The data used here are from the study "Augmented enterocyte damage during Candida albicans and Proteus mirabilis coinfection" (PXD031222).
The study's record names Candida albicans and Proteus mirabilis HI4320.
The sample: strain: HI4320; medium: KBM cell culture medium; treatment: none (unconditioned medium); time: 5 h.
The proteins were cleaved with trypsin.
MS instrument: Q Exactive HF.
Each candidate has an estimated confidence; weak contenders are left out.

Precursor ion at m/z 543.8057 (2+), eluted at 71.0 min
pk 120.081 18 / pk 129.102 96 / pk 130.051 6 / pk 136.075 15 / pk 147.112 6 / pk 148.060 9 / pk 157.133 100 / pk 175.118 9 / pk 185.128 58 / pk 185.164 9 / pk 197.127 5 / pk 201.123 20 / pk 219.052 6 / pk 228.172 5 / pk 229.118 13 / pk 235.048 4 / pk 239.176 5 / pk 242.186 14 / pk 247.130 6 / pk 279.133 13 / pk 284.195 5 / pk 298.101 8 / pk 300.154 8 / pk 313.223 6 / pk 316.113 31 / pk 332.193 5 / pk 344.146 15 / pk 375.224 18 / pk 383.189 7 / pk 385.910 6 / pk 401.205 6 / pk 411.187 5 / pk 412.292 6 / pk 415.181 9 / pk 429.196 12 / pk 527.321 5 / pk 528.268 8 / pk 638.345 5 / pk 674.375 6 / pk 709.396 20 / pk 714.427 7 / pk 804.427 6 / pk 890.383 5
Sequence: ALVEDALKVE, confident
PTMs: none; Chemical formula: C48H83N11O17; Calculated monoisotopic mass: 1085.5968 Da; Precursor mass error: +0.0 ppm; Explained intensity: 50%; Backbone bonds with an ion: 7 of 9; Precursor neutral mass: 1085.597 Da
Matched peaks: y1-H2O at 130.051, y1 at 148.060, a2 at 157.133, b2 at 185.128, y2-H2O at 229.118, y2 at 247.130, b3 at 284.195, int. DAL at 300.154, int. ALK at 313.223, int. EDA at 316.113, int. VED at 344.146, y3 at 375.224, int. ALKV at 412.292, int. VEDA at 415.181, int. EDAL at 429.196, b5 at 528.268, y6 at 674.375